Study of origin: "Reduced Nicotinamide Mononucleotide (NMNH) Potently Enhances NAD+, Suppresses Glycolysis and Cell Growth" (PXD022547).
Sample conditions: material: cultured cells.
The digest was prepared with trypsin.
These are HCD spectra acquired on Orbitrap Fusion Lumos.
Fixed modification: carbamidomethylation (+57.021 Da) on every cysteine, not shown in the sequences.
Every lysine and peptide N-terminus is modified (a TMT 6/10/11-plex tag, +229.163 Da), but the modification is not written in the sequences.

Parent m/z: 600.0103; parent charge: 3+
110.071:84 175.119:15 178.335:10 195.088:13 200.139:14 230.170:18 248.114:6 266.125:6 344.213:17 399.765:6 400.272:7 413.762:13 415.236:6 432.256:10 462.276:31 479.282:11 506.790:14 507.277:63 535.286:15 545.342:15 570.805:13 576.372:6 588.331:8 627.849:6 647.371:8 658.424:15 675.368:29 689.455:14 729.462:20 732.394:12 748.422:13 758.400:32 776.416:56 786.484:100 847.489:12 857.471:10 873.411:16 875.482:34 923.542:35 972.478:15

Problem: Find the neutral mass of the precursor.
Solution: 1797.009 Da, calculated as (m/z − 1.00728) × 3.

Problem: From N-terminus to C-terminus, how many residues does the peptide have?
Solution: Peptide length = 15 residues.

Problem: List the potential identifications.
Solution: {"NYPATVHGALLSGLR": 0.99}

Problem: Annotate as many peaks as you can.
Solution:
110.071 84 imm(H)
175.119 15 y1+
178.335 10 n/a
195.088 13 internal HG
200.139 14 n/a
230.170 18 cleaved tag
248.114 6 n/a
266.125 6 internal HGA
344.213 17 b1+
399.765 6 n/a
400.272 7 n/a
413.762 13 n/a
415.236 6 n/a
432.256 10 y4+
462.276 31 y9++
479.282 11 a2+
506.790 14 n/a
507.277 63 b2+
535.286 15 b8++
545.342 15 y5+
570.805 13 b9++
576.372 6 n/a
588.331 8 n/a
627.849 6 n/a
647.371 8 a4+
658.424 15 y6+
675.368 29 b4+
689.455 14 n/a
729.462 20 y7+
732.394 12 n/a
748.422 13 a5+
758.400 32 b5-H2O+
776.416 56 b5+
786.484 100 y8+
847.489 12 a6+
857.471 10 b6-H2O+
873.411 16 n/a
875.482 34 b6+
923.542 35 y9+
972.478 15 n/a

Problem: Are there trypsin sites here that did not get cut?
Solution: No missed sites.